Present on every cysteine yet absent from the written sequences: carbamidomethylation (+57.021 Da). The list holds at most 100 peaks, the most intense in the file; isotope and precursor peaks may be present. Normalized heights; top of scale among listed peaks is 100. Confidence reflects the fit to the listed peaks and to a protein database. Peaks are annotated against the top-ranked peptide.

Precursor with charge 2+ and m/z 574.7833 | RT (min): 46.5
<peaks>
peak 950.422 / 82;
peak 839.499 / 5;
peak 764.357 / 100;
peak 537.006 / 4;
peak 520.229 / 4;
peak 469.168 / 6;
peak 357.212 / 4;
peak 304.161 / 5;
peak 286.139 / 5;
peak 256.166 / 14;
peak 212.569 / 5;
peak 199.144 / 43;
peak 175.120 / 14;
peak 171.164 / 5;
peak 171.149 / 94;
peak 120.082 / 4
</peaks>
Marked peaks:
  175.12 y1 +R
  304.16 y2 +E
  764.36 y6
  950.42 y8 +GE
  199.14 b2 +VV
  256.17 b3 +G
  171.15 a2
  286.14 internal VGE
  120.08 immonium F
Matches: {"VVGEPFSEER": 0.99}
PTMs: none | Chemical formula: C50H77N13O18 | Calculated monoisotopic mass: 1147.5510 Da | Matched intensity: 92% | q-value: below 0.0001 | Precursor neutral mass: 1147.552 Da | Residues whose order the peaks leave open: P5-E8

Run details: The sample under study is from Microbacterium sp. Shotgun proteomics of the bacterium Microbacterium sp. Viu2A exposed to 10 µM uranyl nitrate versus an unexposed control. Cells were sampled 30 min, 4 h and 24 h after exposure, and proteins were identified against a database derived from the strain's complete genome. Experimental condition: strain: Viu2A. The digesting enzyme was trypsin. Measurements were performed with Q Exactive HF as the instrument.